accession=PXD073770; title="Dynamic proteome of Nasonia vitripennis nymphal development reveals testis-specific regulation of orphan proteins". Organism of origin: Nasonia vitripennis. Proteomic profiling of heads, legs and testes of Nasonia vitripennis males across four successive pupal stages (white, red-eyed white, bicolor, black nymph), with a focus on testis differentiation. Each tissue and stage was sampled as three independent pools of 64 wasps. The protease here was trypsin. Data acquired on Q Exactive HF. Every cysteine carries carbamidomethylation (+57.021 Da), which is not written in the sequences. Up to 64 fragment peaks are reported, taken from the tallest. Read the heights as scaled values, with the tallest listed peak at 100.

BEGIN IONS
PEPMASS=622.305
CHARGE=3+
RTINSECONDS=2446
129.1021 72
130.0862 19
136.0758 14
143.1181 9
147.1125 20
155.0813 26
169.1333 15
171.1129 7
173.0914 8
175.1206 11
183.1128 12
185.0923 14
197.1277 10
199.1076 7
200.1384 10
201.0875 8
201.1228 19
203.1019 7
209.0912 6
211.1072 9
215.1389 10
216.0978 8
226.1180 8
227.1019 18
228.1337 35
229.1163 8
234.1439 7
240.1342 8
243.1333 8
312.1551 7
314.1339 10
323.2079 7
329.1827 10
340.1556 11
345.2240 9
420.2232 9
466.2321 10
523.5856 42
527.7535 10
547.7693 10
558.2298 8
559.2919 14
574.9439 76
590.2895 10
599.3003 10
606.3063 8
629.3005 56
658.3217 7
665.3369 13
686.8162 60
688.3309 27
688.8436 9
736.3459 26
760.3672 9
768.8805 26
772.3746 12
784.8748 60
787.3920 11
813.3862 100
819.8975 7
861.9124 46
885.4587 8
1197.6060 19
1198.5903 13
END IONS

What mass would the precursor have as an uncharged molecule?
M = (m/z − 1.00728) × 3 = 1863.893 Da.

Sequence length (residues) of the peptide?
18 residues.

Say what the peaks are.
immonium Y at 136.0758, y1 at 175.1206, APG internal at 226.1180, b3 at 240.1342, PVD internal at 312.1551, PGPVD internal at 466.2321, y10 2+ at 547.7693, y16 3+ at 574.9439, b7-H2O at 590.2895, y11 2+ at 629.3005, y6 at 665.3369, y12 2+ at 686.8162, y13 2+ at 736.3459, y14 2+ at 784.8748, y15 2+ at 813.3862, y16 2+ at 861.9124

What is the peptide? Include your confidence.
AAPGPVDYGRTDNFTAGR
Estimated probability: 0.99